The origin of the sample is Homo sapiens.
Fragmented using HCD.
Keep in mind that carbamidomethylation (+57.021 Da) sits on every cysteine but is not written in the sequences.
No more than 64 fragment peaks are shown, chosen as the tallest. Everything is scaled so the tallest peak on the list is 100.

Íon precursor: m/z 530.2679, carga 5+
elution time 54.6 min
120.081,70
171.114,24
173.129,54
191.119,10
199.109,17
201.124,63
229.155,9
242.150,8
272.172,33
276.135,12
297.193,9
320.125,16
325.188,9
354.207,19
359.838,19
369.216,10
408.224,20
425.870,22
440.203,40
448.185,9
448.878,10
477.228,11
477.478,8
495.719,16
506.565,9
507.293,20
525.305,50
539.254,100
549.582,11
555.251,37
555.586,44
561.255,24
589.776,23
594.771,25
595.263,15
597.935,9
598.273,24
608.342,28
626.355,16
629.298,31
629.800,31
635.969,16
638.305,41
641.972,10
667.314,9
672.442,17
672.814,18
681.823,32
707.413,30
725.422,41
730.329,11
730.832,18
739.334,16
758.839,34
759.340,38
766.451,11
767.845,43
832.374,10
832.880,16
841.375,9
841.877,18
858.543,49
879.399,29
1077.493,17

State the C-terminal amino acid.
Arginine, symbol R.

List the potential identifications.
#1 LSPAGVTVLGAFGDSPTPTPDHEEPR 0.99

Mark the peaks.
120.08 (F immonium), 171.11 (internal-LG), 173.13 (a2), 199.11 (internal-PT), 201.12 (b2), 242.15 (internal-LGA), 272.17 (y2), 276.14 (internal-GAF), 320.13 (internal-FGD), 325.19 (internal-PAGV), 359.84 (y9^3), 369.22 (b4), 408.22 (b5-18), 425.87 (y11^3), 440.20 (y7^2), 507.29 (b6-18), 525.31 (b6), 539.25 (y9^2), 561.26 (y15^3), 589.78 (y10^2), 608.34 (b7-18), 626.36 (b7), 629.30 (y11-18^2), 629.80 (y11-18^2 isotope), 638.31 (y11^2), 667.31 (y5), 672.81 (y12-18^2), 681.82 (y12^2), 707.41 (b8-18), 725.42 (b8), 730.33 (y13-18^2), 730.83 (y13-18^2 isotope), 739.33 (y13^2), 758.84 (y14-18^2), 759.34 (y14-18^2 isotope), 767.85 (y14^2), 832.37 (y15-18^2), 832.88 (y15-18^2 isotope), 841.38 (y15^2), 841.88 (y15^2 isotope), 879.40 (y7), 1077.49 (y9)

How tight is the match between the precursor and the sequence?
The m/z calculates to 530.2658, so the error is +4.0 ppm.

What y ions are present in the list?
y2, y5, y7, y9, y10, y11, y12, y13, y14 and y15.

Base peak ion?
m/z 539.254 is due to y9^2, that is, the last 9 residues (PTPDHEEPR), charge 2+.

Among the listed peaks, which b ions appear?
b2, b4, b6, b7 and b8.